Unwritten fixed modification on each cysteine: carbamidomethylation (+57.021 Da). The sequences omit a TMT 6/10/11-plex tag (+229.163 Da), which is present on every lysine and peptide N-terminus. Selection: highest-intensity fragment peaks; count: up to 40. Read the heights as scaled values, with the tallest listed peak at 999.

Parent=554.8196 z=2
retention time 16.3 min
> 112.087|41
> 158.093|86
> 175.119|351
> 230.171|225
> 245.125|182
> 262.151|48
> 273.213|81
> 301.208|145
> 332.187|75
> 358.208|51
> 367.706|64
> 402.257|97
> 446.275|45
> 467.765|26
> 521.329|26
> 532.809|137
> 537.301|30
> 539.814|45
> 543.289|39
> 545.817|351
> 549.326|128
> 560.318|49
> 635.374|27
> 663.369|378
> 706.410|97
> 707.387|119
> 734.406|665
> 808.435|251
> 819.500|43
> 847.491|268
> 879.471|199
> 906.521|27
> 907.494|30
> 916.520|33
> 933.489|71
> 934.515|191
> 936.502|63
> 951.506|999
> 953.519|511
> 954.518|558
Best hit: ATFNALSR, 99%
Molecular formula: C46[13C]4H82N13[15N]O14; Bond coverage: 7 of 7; Protein: Small ribosomal subunit protein uS5 (CHLRE_01g039250v5, A0A2K3E794); Taxon: Chlamydomonas reinhardtii; Neutral mass: 1107.625 Da
Fragment ions:
734.41: b5
663.37: b4
545.82: precursor-H2O++
175.12: y1
847.49: b6
808.44: y7
230.17: whole tag
934.52: b7
245.13: y2-NH3
301.21: b1
549.33: b3
707.39: y6
706.41: a5
402.26: b2
158.09: y1-NH3
273.21: a1
358.21: y3-NH3
560.32: y5
262.15: y2
446.28: y4
819.50: a6
112.09: R-NH3 immonium
543.29: y5-NH3
916.52: b7-H2O
635.37: a4
521.33: a3

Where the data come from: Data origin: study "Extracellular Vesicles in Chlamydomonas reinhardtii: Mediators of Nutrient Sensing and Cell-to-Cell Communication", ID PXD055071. This sample is of Chlamydomonas reinhardtii origin. Sample conditions: material: extracellular vesicles from culture medium. Enzyme: trypsin. Acquired on Orbitrap Fusion with HCD.